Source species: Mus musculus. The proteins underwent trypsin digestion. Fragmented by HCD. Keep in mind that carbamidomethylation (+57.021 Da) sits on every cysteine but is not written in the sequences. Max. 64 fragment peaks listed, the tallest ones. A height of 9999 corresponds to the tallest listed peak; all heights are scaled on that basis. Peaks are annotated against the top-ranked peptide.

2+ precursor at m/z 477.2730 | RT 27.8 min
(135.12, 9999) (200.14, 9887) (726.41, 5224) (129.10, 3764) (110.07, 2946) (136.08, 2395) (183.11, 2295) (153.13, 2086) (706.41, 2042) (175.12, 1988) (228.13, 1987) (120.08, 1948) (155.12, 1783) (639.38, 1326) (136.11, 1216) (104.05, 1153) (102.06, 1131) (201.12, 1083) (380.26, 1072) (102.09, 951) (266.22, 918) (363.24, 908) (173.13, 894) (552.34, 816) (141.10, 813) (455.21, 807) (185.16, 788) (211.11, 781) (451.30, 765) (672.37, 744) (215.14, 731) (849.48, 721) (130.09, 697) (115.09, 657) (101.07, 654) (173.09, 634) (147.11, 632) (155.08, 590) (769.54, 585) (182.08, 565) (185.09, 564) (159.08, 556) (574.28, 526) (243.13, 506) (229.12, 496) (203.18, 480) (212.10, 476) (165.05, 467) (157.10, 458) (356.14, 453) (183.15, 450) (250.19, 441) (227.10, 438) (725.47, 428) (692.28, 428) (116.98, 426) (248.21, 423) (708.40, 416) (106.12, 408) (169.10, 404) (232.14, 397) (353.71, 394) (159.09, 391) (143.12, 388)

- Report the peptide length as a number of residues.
  Its length is 9 residues.

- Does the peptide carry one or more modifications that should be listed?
  Yes, the peptide has a heavy SILAC label on K9.

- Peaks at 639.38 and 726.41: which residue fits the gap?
  The gap comes to 87.03. The residue that fits is serine (S), residue mass 87.03.

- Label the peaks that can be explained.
  y1-H2O	135.12
a2	200.14
y7	726.41
y1	153.13
b2	228.13
y6	639.38
y1-NH3	136.11
y3	380.26
y2	266.22
y3-NH3	363.24
y5	552.34
b2-NH3	211.11
y4	451.30
b6	574.28
y2-H2O	248.21
y7-H2O	708.40

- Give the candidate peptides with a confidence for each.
  NLSSTANLK[Label:13C(6)] 99%

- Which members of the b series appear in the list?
  b2 and b6.

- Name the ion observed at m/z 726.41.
  Assignment for m/z 726.41: y7, i.e. the last 7 residues (SSTANLK), charge 1+.